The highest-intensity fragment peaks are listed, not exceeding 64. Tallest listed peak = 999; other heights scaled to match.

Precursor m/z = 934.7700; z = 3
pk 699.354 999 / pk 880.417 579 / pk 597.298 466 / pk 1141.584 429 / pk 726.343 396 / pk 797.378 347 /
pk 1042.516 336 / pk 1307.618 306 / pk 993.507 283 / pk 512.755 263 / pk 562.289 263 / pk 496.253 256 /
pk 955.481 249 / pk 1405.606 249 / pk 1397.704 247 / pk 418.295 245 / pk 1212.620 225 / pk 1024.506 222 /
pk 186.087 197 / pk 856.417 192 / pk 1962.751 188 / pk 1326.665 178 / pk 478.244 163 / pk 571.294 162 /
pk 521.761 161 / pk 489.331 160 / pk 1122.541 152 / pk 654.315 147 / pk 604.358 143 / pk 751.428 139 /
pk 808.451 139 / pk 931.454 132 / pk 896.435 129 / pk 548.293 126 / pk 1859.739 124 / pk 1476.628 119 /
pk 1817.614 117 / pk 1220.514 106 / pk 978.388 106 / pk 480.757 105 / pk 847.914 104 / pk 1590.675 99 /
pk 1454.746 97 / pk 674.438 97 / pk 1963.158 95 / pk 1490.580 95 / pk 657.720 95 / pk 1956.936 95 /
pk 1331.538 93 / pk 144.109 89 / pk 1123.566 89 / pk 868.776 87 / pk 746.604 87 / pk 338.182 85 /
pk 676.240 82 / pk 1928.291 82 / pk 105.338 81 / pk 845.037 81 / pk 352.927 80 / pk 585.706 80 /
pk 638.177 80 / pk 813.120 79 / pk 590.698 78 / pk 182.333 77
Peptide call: [+304.2054]-IADFGM[+15.9949]SVANAGQELT[+79.9663]AETGTYR
Estimated confidence: 0.99
Modified residues: an iTRAQ 8-plex tag on the N-terminus, oxidation on M6 and phosphorylation on T16 | Monoisotopic mass: 2801.2886 Da | Precursor mass error: -0.2 ppm | Bonds covered: 18 of 22
Peak assignments:
186.087 → int. AN
338.182 → y2
418.295 → b1
478.244 → y4-H2O
489.331 → b2
496.253 → y4
597.298 → y5
604.358 → b3
654.315 → y12-H3PO4^2
726.343 → y6
751.428 → b4
797.378 → y7
808.451 → b5
880.417 → y8-H3PO4
955.481 → b6
978.388 → y8
993.507 → y9-H3PO4
1024.506 → b7-H2O
1042.516 → b7
1122.541 → y10-H3PO4
1123.566 → b8-H2O
1141.584 → b8
1212.620 → b9
1220.514 → y10
1307.618 → y12-H3PO4
1326.665 → b10
1331.538 → y11-NH3
1397.704 → b11
1405.606 → y12
1476.628 → y13
1590.675 → y14

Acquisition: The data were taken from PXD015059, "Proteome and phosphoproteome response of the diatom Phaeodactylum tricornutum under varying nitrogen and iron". The biological source of the sample is Phaeodactylum tricornutum. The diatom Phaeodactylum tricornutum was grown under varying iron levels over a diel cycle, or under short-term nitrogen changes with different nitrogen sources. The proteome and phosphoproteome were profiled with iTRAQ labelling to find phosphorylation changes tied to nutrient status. The sample: material: cells; fraction: fraction 1. Instrument | LTQ Orbitrap Velos.